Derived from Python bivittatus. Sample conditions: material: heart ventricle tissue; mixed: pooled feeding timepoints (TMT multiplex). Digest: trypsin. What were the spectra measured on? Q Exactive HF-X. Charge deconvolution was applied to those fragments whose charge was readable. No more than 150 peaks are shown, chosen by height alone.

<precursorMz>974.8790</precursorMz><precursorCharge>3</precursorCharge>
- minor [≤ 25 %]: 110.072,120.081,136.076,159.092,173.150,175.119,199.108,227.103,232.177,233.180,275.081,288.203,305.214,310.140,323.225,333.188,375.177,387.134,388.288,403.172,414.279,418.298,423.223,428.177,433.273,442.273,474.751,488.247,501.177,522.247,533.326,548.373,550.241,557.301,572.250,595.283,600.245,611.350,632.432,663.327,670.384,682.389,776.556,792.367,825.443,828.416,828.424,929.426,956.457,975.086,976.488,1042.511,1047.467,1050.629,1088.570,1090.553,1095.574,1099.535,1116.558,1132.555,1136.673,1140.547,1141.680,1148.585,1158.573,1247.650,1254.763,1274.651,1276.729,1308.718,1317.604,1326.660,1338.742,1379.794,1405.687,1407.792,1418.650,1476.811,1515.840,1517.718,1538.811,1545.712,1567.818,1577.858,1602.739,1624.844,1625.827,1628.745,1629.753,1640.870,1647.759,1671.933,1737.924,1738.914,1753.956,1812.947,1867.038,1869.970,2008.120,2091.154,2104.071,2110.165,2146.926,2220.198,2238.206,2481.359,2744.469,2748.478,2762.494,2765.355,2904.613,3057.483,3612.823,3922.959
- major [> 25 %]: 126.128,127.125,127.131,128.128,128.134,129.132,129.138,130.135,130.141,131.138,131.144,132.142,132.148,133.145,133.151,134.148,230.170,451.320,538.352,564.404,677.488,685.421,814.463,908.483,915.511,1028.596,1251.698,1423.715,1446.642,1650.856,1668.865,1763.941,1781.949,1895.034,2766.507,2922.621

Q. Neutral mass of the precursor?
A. It comes to 2921.615 Da, via (m/z − 1.00728) × 3.

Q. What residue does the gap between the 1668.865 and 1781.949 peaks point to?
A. The match is leucine or isoleucine (L/I): gap 113.084, residue mass 113.084.

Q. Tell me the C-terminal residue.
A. K, that is, lysine.

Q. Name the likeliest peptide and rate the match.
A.
1. (+304.21)-HDFK(+304.21)DGVC(+57.02)TLLITEFSK(+304.21) [secure]

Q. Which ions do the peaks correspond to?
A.
immonium H	110.07
immonium F	120.08
reporter ion	126.13
reporter ion	127.13
reporter ion	127.13
reporter ion	128.13
reporter ion	128.13
reporter ion	129.13
reporter ion	129.14
reporter ion	130.14
reporter ion	130.14
reporter ion	131.14
reporter ion	131.14
reporter ion	132.14
reporter ion	132.15
reporter ion	133.15
reporter ion	133.15
reporter ion	134.15
cleaved tag	305.21
a(1)	414.28
b(1)	442.27
y(1)	451.32
internal C(+57.02)TLL	488.25
y(2)	538.35
b(2)	557.30
y(3)	685.42
y(4)	814.46
y(5)	915.51
y(6)	1028.60
b(4)	1136.67
y(7)	1141.68
b(5)	1251.70
y(8)	1254.76
b(6)	1308.72
a(7)	1379.79
b(7)	1407.79
y(10)	1515.84
b(8)	1567.82
a(9)	1640.87
b(9)-H2O	1650.86
b(9)	1668.87
y(12)	1671.93
a(10)	1753.96
b(10)-H2O	1763.94
b(10)	1781.95
a(11)	1867.04
b(11)	1895.03
b(12)	2008.12
b(13)-H2O	2091.15
b(14)-H2O	2220.20
b(14)	2238.21
y(16)	2481.36
precursor	2922.62

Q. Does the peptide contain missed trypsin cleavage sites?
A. missed=1; after K4.

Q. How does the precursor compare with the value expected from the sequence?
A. That is an error of +0.3 ppm, since the calculated m/z is 974.8787.

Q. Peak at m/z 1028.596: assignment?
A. The annotation at m/z 1028.596 is y(6), which stands for the last 6 residues (ITEFSK), charge 1+.

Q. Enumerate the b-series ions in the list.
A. b1, b2, b4, b5, b6, b7, b8, b9, b10, b11, b12 and b14.